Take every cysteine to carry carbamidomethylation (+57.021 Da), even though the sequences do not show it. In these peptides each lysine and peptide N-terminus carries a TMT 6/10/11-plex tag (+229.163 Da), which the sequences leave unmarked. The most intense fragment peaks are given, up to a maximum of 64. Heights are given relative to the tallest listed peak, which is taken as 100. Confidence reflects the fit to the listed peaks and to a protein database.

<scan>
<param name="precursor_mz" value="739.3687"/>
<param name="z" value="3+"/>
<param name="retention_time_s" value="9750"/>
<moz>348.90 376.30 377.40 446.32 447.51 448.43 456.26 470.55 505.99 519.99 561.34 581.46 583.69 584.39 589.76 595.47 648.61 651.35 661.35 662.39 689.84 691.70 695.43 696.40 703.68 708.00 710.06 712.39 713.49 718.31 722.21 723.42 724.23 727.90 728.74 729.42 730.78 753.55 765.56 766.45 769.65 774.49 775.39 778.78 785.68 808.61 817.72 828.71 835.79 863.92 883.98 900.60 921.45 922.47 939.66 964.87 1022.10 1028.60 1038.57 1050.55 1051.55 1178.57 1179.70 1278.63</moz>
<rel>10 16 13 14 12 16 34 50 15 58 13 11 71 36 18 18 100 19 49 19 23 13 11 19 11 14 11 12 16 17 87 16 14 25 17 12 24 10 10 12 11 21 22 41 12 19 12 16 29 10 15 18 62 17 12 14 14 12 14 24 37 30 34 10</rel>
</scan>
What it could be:
1) TN(+0.98)HIGWVQEFLNEENR 0.95
Modifications: deamidation on N2
Elemental formula: C95[13C]4H147N26[15N]O31
Calculated mass: 2215.0861 Da
Organism: Homo sapiens
Residues whose order the peaks leave open: T1-N2, N15-R16
Annotated peaks: y5 (661.35) | y6 (774.49) | y7 (921.45) | y8 (1050.55) | y9 (1178.57) | y9(2+) (589.76) | y13(2+) (817.72) | b2 (446.32) | b4 (696.40) | b4(2+) (348.90) | b5 (753.55) | b6 (939.66) | b6(2+) (470.55) | b7 (1038.57) | b7(2+) (519.99) | b8(2+) (583.69) | b9(2+) (648.61) | b10(2+) (722.21) | b11(2+) (778.78) | b12(2+) (835.79) | b14(2+) (964.87) | b11-18(2+) (769.65) | y5+i (662.39)

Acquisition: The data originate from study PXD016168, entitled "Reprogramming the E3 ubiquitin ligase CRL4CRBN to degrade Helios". The material is from Homo sapiens. Recorded for this sample: run type: fraction series; strain: Jurkat; material: cells; health: T-cell acute lymphoblastic leukemia cell line; time: 4 hours; tmt channels: vehicle (DMSO) x3, ALV1 1 µM, ALV2 1 µM; fraction: 13. Protease used: trypsin. The mass spectrometer used was Orbitrap Fusion Lumos, with CID as the fragmentation method. The fragment scans are low resolution (about ±0.5 m/z).